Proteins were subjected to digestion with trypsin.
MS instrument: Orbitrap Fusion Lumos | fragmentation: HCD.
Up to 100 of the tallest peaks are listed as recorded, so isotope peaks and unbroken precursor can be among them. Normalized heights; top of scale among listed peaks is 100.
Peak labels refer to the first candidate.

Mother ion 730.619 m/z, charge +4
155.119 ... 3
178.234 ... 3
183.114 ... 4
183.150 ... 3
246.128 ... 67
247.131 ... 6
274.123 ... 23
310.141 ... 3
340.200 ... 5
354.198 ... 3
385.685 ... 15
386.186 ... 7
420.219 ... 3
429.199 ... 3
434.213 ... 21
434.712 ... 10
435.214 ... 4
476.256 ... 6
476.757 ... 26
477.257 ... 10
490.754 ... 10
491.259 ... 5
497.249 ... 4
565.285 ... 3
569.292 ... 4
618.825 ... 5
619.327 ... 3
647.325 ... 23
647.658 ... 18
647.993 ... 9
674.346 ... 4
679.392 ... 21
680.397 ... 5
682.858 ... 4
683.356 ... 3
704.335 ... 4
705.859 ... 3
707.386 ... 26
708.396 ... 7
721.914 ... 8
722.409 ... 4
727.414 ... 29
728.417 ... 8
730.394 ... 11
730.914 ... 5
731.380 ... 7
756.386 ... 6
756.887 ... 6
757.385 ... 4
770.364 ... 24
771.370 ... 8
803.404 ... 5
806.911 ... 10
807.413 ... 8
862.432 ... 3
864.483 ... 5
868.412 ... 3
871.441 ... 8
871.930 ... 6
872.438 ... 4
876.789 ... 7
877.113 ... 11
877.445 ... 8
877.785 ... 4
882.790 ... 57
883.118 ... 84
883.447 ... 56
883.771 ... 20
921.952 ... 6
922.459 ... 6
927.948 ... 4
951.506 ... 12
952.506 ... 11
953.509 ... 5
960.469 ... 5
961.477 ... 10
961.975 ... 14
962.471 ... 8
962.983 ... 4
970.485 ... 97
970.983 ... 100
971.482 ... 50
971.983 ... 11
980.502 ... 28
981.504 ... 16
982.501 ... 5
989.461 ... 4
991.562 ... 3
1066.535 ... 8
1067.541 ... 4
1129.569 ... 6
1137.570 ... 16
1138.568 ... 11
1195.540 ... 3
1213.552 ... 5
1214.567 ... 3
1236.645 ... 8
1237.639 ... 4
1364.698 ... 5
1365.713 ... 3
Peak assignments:
a2 246.128
a2 isotope 247.131
b2 274.123
b6++ 385.685
b6++ isotope 386.186
PTET internal 429.199
b7++ 434.213
b7++ isotope 434.712
b7++ 2nd isotope 435.214
y8++ 476.256
b8++ 490.754
b8++ isotope 491.259
PDRQ internal 497.249
y10++ 569.292
y11++ 618.825
y11++ isotope 619.327
y17+++ 647.325
y17+++ isotope 647.658
y17+++ 2nd isotope 647.993
y12-NH3++ 674.346
y12++ 682.858
y12++ isotope 683.356
PDRQPI internal 707.386
PDRQPI internal isotope 708.396
y6 727.414
y6 isotope 728.417
y13++ 756.386
y13++ isotope 756.887
y13++ 2nd isotope 757.385
b6 770.364
b6 isotope 771.370
y14++ 806.911
y14++ isotope 807.413
y15-H2O++ 862.432
y7 864.483
y15++ 871.441
y23+++ 882.790
y23+++ isotope 883.118
y23+++ 2nd isotope 883.447
y16++ 921.952
y16++ isotope 922.459
y8 951.506
a8 952.506
a8 isotope 953.509
y17-H2O++ 961.477
y17-NH3++ 961.975
y17-NH3++ isotope 962.471
y17++ 970.485
y17++ isotope 970.983
y17++ 2nd isotope 971.482
y17++ 3rd isotope 971.983
b8 980.502
b8 isotope 981.504
b8 2nd isotope 982.501
y9 1066.535
y9 isotope 1067.541
y10 1137.570
y10 isotope 1138.568
y11 1236.645
y11 isotope 1237.639
y12 1364.698
y12 isotope 1365.713
Ranked matches:
  C(+57.02)LPDRQPIPTETFQVADSHPEVVQR: 0.99
Mods: carbamidomethylation on C1
Explained intensity: 81%
Bond coverage: 15 of 24
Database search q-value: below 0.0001
Neutral mass: 2918.447 Da
Order not shown by the fragments: C1-L2, P3-Q6, P20-R25